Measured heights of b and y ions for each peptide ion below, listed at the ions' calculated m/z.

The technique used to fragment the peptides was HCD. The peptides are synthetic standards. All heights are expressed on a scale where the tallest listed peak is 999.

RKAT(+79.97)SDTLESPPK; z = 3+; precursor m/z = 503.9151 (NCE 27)
147.113   310 y1+
171.113   120 y3++
244.166   400 y2+
269.131   60 b4++
335.692   60 y6++
341.218   819 y3+
370.160   799 b6++
386.216   120 y7++
420.684   230 b7++
428.250   999 y4+
477.226   210 b8++
541.748   300 b9++
557.293   989 y5+
585.264   290 b10++
633.790   80 b11++
670.377   539 y6+
771.425   559 y7+
840.361   90 b7+
886.452   80 y8+
973.484   110 y9+

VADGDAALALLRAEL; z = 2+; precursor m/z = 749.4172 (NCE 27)
132.102   10 y1+
171.113   280 b2+
261.145   30 y2+
286.140   140 b3+
332.182   40 y3+
343.161   70 b4+
458.188   180 b5+
488.283   340 y4+
529.225   170 b6+
583.830   60 b12++
600.262   250 b7+
601.367   360 y5+
619.349   60 b13++
683.870   90 b14++
699.883   10 y14++
713.346   180 b8+
714.451   509 y6+
784.384   120 b9+
785.488   999 y7+
897.468   80 b10+
898.572   729 y8+
969.609   579 y9+
1010.552   30 b11+
1040.646   320 y10+
1155.673   110 y11+
1166.653   90 b12+
1212.695   160 y12+
1237.690   60 b13+
1327.722   320 y13+
1366.733   10 b14+
1398.759   50 y14+

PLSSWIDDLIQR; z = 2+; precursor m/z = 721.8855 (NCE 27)
175.119   60 y1+
211.144   470 b2+
298.176   270 b3+
303.178   90 y2+
385.208   130 b4+
416.262   70 y3+
529.346   130 y4+
529.785   30 y8++
571.287   160 b5+
616.817   20 y10++
644.373   170 y5+
673.359   30 y11++
684.372   110 b6+
759.400   470 y6+
799.398   60 b7+
872.484   549 y7+
914.425   60 b8+
1027.510   30 b9+
1058.563   300 y8+
1140.594   20 b10+
1145.595   300 y9+
1232.627   999 y10+
1268.652   10 b11+
1345.711   130 y11+

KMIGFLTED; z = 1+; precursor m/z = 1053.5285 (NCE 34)
260.143   210 b2+
263.087   110 y2+
364.135   340 y3+
373.227   679 b3+
430.248   270 b4+
477.219   110 y4+
577.317   999 b5+
624.288   40 y5+
681.309   40 y6+
690.401   709 b6+
791.448   260 b7+
794.393   100 y7+
920.491   200 b8+
925.434   20 y8+

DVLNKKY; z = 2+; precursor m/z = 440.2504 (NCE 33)
182.081   999 y1+
215.103   569 b2+
310.176   450 y2+
328.187   60 b3+
333.203   220 y5++
382.737   140 y6++
438.271   260 y3+
552.314   430 y4+
665.398   649 y5+
698.420   30 b6+